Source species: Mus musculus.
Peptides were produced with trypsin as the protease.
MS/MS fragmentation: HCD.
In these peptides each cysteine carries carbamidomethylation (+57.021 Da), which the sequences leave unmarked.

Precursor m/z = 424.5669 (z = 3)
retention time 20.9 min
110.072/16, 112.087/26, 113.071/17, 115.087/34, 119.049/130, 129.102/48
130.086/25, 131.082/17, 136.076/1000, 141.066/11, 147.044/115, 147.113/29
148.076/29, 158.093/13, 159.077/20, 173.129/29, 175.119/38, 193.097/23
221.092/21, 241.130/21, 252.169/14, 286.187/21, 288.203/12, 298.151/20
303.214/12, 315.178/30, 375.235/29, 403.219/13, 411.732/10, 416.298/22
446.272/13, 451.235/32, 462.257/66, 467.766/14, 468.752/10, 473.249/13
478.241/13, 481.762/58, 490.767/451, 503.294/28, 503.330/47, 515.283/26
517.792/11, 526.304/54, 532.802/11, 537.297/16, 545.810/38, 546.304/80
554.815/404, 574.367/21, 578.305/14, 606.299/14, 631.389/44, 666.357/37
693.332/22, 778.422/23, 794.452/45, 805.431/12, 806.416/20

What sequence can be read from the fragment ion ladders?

Taking the precursor at m/z 424.5669 with its charge of 3+, we get a neutral mass of 1270.679 Da.

We read the y series from the C-terminus, starting from water plus a proton (19.018):
y1 147.113: +128.095 = K
y2 303.214: +156.101 = R
y3 416.298: +113.084 = L/I
y4 503.330: +87.032 = S
y5 574.367: +71.037 = A
y6 631.389: +57.022 = G
y7 794.452: +163.063 = Y
Subtract the last y ion from the whole peptide (MH+): 477.23 = a gap (residues unknown)

b ladder from the N-terminus, baseline proton = 1.007:
b2 221.092: +220.085 = a gap (could be G + Y, in either order)
b4 478.241: +257.149 = a gap (could be E + K, or R + T, in either order)

The steps fix <gap 220.085><gap 257.149>YGASLRK, where a mass stands for residues that they leave open. Any L could be I.

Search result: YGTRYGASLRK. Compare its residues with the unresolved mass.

The gap of 220.085 is YG, calculated 220.085.
The gap of 257.149 is TR, calculated 257.149.
Whole peptide: calculated 1270.678 Da, measured 1270.679.

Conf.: firm, 99%
Peak labels:
147.113  y1+
303.214  y2+
416.298  y3+
503.330  y4+
252.169  y4++
574.367  y5+
631.389  y6+
794.452  y7+
526.304  y9++
554.815  y10++
221.092  b2+
478.241  b4+
129.102  y1-H2O+
130.086  y1-NH3+
286.187  y2-NH3+
517.792  y9-NH3++
545.810  y10-H2O++
546.304  y10-NH3++
193.097  a2+
131.082  int GT-CO
141.066  int GT-H2O
159.077  int GT
315.178  int GTR
112.087  imm. R-NH3
136.076  imm. Y